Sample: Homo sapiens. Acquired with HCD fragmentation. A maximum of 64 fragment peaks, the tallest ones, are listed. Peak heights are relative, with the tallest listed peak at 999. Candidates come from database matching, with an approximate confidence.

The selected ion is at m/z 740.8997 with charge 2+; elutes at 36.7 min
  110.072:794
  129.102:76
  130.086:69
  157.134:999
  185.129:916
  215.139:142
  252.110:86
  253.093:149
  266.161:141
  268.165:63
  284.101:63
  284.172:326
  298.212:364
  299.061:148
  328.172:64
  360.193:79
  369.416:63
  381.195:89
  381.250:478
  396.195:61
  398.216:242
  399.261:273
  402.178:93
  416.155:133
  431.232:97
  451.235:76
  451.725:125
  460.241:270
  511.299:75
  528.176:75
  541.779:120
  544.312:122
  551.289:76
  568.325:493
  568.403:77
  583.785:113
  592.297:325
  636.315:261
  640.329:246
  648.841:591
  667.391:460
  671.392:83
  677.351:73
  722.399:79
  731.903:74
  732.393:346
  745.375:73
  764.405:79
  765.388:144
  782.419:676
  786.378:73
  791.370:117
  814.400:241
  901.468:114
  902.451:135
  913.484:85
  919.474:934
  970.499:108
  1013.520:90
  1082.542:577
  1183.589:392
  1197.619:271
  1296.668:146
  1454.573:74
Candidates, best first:
- AILTYHDVGLNHK (99%)
Modified residues: none
Elemental formula: C67H105N19O19
Calculated mass: 1479.7834 Da
Precursor error: +1.0 ppm
Cleavages seen: 10 of 12
Protein match: Protein NDRG4 (NDRG4, Q9ULP0)
Position in protein: 32-44
Protein's organism: Homo sapiens
Measured neutral mass: 1479.785 Da
Order not shown by the fragments: A1-I2, H12-K13
Annotation:
  110.072:794 "imm. H"
  129.102:76 "y1-H2O+"
  130.086:69 "y1-NH3+"
  157.134:999 "a2+"
  185.129:916 "b2+"
  215.139:142 "int LT"
  252.110:86 "int NH"
  253.093:149 "int HD"
  266.161:141 "y2-H2O+"
  268.165:63 "unknown"
  284.101:63 "unknown"
  284.172:326 "y2+"
  298.212:364 "b3+"
  299.061:148 "unknown"
  328.172:64 "unknown"
  360.193:79 "unknown"
  369.416:63 "unknown"
  381.195:89 "y3-NH3+"
  381.250:478 "b4-H2O+"
  396.195:61 "unknown"
  398.216:242 "y3+"
  399.261:273 "b4+"
  402.178:93 "int TYH"
  416.155:133 "int YHD"
  431.232:97 "unknown"
  451.235:76 "y8-H2O++"
  451.725:125 "y8-NH3++"
  460.241:270 "y8++"
  511.299:75 "y4+"
  528.176:75 "unknown"
  541.779:120 "y9++"
  544.312:122 "b5-H2O+"
  551.289:76 "y5-NH3+"
  568.325:493 "y5+"
  568.403:77 "unknown"
  583.785:113 "y10-NH3++"
  592.297:325 "y10++"
  636.315:261 "unknown"
  640.329:246 "y11-NH3++"
  648.841:591 "y11++"
  667.391:460 "y6+"
  671.392:83 "unknown"
  677.351:73 "unknown"
  722.399:79 "unknown"
  731.903:74 "p-H2O++"
  732.393:346 "p-NH3++"
  745.375:73 "unknown"
  764.405:79 "y7-H2O+"
  765.388:144 "y7-NH3+"
  782.419:676 "y7+"
  786.378:73 "unknown"
  791.370:117 "unknown"
  814.400:241 "b7+"
  901.468:114 "y8-H2O+"
  902.451:135 "y8-NH3+"
  913.484:85 "b8+"
  919.474:934 "y8+"
  970.499:108 "b9+"
  1013.520:90 "unknown"
  1082.542:577 "y9+"
  1183.589:392 "y10+"
  1197.619:271 "b11+"
  1296.668:146 "y11+"
  1454.573:74 "unknown"